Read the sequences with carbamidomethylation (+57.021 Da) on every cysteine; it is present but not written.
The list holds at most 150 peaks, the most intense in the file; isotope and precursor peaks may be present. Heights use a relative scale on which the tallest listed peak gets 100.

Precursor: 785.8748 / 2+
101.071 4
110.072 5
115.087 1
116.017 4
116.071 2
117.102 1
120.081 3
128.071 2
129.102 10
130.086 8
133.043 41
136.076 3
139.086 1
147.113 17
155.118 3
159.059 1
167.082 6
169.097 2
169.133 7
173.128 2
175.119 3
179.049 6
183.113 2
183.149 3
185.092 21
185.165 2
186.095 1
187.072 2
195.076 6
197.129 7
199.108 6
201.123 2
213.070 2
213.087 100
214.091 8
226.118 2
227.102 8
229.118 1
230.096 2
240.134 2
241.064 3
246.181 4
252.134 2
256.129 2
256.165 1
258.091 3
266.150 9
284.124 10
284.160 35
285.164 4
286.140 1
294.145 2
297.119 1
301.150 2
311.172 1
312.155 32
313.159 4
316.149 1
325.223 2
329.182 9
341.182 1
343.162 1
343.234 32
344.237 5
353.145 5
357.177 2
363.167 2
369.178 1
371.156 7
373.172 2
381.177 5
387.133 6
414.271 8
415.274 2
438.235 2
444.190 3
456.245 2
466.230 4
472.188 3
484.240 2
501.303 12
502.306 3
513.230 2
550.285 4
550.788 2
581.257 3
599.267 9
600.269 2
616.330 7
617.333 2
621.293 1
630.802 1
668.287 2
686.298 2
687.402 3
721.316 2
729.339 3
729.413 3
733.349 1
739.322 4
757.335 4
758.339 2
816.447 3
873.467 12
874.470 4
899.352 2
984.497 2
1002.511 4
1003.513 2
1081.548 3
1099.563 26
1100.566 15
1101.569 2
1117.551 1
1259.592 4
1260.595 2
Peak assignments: 128.071 a1, 129.102 y1-H2O, 130.086 y1-NH3, 133.043 C(cam) immonium, 147.113 y1, 169.097 int(AP), 169.133 int(PV-CO), 173.128 int(SI-CO), 183.113 int(SI-H2O), 185.092 a2, 186.095 a2 13C, 187.072 int(EG), 195.076 b2-H2O, 197.129 int(PV), 199.108 int(PE-CO), 201.123 int(SI), 213.087 b2, 214.091 b2 13C, 227.102 int(PE), 229.118 int(ID), 230.096 int(CP-CO), 246.181 y2, 256.129 int(SAP), 258.091 int(CP), 284.124 int(PEG), 284.160 a3, 285.164 a3 13C, 294.145 b3-H2O, 312.155 b3, 313.159 b3 13C, 316.149 int(SID), 325.223 y3-H2O, 343.234 y3, 344.237 y3 13C, 371.156 int(PEGS), 373.172 int(GSID), 387.133 int(CPE), 414.271 y4, 415.274 y4 13C, 444.190 a4, 472.188 b4, 484.240 int(PEGSI), 501.303 y5, 502.306 y5 13C, 550.285 y11^2, 550.788 y11^2 13C, 599.267 int(PEGSID), 600.269 int(PEGSID) 13C, 616.330 y6, 617.333 y6 13C, 621.293 y12-H2O^2, 729.413 y7, 816.447 y8, 873.467 y9, 874.470 y9 13C, 984.497 y10-H2O, 1002.511 y10, 1003.513 y10 13C, 1081.548 y11-H2O, 1099.563 y11, 1100.566 y11 13C, 1101.569 y11 13C2, 1259.592 y12, 1260.595 y12 13C
Interpretation: [Delta:H(2)C(2)]-EGVCPEGSIDSAPVK
ID confidence: 90%
Lower-ranked matches: none found
Modified residues: an acetaldehyde adduct on the N-terminus | Precursor error: +0.4 ppm | Share of listed intensity explained: 79%

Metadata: This sample is of Rattus norvegicus origin. Digestion of the proteins employed trypsin.